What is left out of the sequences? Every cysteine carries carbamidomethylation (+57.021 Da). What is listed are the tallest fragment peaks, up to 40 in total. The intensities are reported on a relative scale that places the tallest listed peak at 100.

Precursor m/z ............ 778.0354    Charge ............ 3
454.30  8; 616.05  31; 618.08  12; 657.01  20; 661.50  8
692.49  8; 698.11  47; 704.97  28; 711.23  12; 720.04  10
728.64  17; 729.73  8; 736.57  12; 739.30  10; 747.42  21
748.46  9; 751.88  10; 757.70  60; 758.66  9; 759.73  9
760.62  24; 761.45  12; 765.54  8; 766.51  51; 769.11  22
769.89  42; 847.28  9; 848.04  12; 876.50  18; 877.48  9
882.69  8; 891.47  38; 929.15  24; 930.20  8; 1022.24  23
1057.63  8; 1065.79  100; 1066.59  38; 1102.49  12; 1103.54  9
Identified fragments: y7 (747.42) | y8 (876.50) | y12(2+) (616.05) | y14(2+) (728.64) | y17(2+) (929.15) | y18(2+) (1022.24) | y19(2+) (1065.79) | b9 (1102.49) | y7 isotope (748.46) | b9 isotope (1103.54)
Match: TTSWYTHPQPGSIEGQGQTEK
Chance of being right: 0.90
Other possibilities: none found
Modified residues: none
Precursor mass error: +3.3 ppm
Matched intensity: 32%
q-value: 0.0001
Protein's organism: Magallana gigas
Observed mass: 2331.084 Da
Residues whose order the peaks leave open: Y5-H7, P8-Q9, P10-I13, G15-K21

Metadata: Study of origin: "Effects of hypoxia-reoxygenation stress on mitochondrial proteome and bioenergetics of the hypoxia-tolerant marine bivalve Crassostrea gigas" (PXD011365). The sample was taken from Magallana gigas. Gill mitochondria isolated; total proteins separated by 1D PAGE and in-gel trypsin digested (LTQ Orbitrap Classic), or phosphoproteins enriched with Pro-Q Diamond, short 1D PAGE cleanup, in-gel digestion, StageTips; C18 nanoLC, data-dependent CID MS/MS on LTQ Orbitrap Velos. The sample: material: gill mitochondria; extract: phosphoprotein-enriched mitochondrial proteins. The protease here was trypsin. Fragment tolerance: 0.5 m/z.